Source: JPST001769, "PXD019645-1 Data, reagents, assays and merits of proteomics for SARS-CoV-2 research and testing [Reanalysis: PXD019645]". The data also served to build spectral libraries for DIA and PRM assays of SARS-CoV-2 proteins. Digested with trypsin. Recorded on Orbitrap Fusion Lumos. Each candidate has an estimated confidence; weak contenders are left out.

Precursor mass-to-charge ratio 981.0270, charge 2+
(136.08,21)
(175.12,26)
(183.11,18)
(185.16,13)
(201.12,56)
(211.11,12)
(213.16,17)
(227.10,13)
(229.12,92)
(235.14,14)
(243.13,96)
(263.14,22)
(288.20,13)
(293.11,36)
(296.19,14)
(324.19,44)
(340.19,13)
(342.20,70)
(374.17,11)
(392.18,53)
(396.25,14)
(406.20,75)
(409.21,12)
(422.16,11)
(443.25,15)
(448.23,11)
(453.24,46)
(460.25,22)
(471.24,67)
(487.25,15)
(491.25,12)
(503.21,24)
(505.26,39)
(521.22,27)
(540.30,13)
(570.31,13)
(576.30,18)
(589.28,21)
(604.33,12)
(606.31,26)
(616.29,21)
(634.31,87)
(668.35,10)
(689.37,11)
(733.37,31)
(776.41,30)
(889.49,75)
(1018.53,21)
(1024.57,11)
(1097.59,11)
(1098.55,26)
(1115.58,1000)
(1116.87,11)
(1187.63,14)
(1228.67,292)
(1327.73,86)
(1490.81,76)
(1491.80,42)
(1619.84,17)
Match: EVLEYVIPELSIQC[Carbamidomethyl]LR
Confidence in the match: near certain, 99%
Also possible: none
Modified residues: carbamidomethylation on C14
Theoretical neutral mass: 1960.0339 Da
Error: +2.8 ppm
Intensity explained: 86%
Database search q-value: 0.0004
Precursor neutral mass: 1960.039 Da
Order not shown by the fragments: E1-V2, I12-Q13
Fragment annotation: immonium Y (136.08) | y1 (175.12) | int(VL-28) (185.16) | a2 (201.12) | b2-18 (211.11) | int(VL) (213.16) | int(PE) (227.10) | b2 (229.12) | int(YV-28) (235.14) | int(LE) (243.13) | int(YV) (263.14) | y2 (288.20) | int(EY) (293.11) | b3-18 (324.19) | int(IPE) (340.19) | b3 (342.20) | int(EYV-18) (374.17) | int(EYV) (392.18) | int(LEY) (406.20) | a4 (443.25) | y3 (448.23) | b4-18 (453.24) | b4 (471.24) | int(VLEY) (505.26) | int(PELSI) (540.30) | a5 (606.31) | b5-18 (616.29) | b5 (634.31) | y5 (689.37) | b6 (733.37) | y6 (776.41) | y7 (889.49) | y8 (1018.53) | y9-17 (1098.55) | y9 (1115.58) | y10 (1228.67) | y11 (1327.73) | y13 (1619.84)